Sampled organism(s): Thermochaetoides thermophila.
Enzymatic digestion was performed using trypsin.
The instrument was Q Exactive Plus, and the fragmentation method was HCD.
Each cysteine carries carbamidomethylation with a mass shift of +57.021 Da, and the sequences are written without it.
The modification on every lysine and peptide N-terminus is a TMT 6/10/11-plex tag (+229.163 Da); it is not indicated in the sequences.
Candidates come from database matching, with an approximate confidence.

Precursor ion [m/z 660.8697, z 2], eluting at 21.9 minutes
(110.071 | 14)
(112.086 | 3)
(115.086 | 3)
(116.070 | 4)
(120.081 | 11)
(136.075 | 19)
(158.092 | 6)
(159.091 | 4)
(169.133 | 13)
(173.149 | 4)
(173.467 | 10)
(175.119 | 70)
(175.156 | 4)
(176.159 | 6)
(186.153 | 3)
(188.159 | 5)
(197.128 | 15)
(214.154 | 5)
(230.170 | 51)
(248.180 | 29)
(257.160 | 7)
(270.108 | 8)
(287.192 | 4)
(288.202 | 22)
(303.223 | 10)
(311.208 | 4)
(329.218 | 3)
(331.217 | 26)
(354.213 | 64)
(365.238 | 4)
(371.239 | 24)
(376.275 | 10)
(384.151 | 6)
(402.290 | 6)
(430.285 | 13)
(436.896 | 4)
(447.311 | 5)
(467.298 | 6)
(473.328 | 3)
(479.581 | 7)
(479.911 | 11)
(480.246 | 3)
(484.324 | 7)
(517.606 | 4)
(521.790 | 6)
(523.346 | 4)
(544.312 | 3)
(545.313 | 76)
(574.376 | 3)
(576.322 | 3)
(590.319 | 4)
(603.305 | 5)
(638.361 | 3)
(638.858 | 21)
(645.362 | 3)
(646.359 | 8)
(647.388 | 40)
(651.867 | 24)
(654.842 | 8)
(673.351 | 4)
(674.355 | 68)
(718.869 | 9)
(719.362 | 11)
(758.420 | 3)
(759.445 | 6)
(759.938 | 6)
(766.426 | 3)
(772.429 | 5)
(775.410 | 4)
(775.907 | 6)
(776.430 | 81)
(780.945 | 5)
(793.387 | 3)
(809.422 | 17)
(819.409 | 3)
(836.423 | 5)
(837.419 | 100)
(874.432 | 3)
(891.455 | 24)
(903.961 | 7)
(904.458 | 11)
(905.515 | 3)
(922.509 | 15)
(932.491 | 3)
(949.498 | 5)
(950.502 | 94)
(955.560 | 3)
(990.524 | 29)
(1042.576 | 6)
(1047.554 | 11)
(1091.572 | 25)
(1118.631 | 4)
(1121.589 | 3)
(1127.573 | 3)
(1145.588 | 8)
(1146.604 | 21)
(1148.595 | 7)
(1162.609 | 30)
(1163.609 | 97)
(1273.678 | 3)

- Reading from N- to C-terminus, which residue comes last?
  Arginine, R.

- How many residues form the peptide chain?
  Length: 9 residues.

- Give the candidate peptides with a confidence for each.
  TVDEYLPVR
Confidence: almost certain

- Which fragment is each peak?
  [(112.086, "immonium R-NH3"), (136.075, "immonium Y"), (158.092, "y1-NH3"), (169.133, "internal PV-CO"), (175.119, "y1"), (197.128, "internal PV"), (230.170, "cleaved tag"), (257.160, "y2-NH3"), (303.223, "a1"), (331.217, "b1"), (354.213, "y3-NH3"), (371.239, "y3"), (402.290, "a2"), (430.285, "b2"), (467.298, "y4-NH3"), (484.324, "y4"), (545.313, "b3"), (646.359, "a4"), (647.388, "y5"), (651.867, "p-H2O²⁺"), (674.355, "b4"), (758.420, "y6-H2O"), (776.430, "y6"), (809.422, "a5"), (819.409, "b5-H2O"), (837.419, "b5"), (874.432, "y7-NH3"), (891.455, "y7"), (922.509, "a6"), (932.491, "b6-H2O"), (950.502, "b6"), (990.524, "y8"), (1047.554, "b7")]

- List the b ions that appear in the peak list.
  b1, b2, b3, b4, b5, b6 and b7.

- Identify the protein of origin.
  Chorismate synthase (CTHT_0015480, G0S202, Chaetomium thermophilum), residues 192 to 200.